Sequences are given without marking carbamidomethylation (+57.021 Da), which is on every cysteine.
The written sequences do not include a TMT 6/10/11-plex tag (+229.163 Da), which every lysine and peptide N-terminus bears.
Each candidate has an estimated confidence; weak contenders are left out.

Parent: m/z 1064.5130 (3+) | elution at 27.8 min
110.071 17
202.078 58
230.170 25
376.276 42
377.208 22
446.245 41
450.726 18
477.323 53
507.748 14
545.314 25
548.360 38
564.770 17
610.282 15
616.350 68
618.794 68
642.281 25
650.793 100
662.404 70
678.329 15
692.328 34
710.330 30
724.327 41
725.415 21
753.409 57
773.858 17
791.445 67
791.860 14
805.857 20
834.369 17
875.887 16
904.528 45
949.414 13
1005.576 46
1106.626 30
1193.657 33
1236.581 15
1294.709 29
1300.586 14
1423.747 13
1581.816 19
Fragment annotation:
- 110.071: Imm-H
- 230.170: whole tag
- 376.276: y1
- 377.208: b5++
- 446.245: b2
- 450.726: b6++
- 477.323: y2
- 507.748: b7++
- 545.314: b3
- 548.360: y3
- 564.770: b8++
- 616.350: b4
- 642.281: b10-NH3++
- 650.793: b10++
- 662.404: y4
- 724.327: b11++
- 725.415: a5
- 753.409: b5
- 791.445: y5
- 805.857: b12++
- 834.369: b13++
- 875.887: b14-H2O++
- 904.528: y6
- 949.414: b15++
- 1005.576: y7
- 1106.626: y8
- 1193.657: y9
- 1236.581: b10-CH4SO
- 1294.709: y10
- 1300.586: b10
- 1423.747: y11
- 1581.816: y13
Sequence: TDVAHM[Oxidation]NNGDFYGTETSTTLENATK
Conf.: very high
Other possibilities: none found
Modifications: oxidation on M6
Calculated monoisotopic mass: 3190.5130 Da
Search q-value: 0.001
Precursor neutral mass: 3190.517 Da
Residues whose order the peaks leave open: T1-D2, G9-D10

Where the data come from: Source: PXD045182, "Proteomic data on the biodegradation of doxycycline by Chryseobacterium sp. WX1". Sample: Chryseobacterium sp. P567. Sample details: strain: WX1; material: cells; time: 24 h; medium: doxycycline degradation medium. The sample was digested using trypsin. Measured on Orbitrap Exploris 480 (HCD).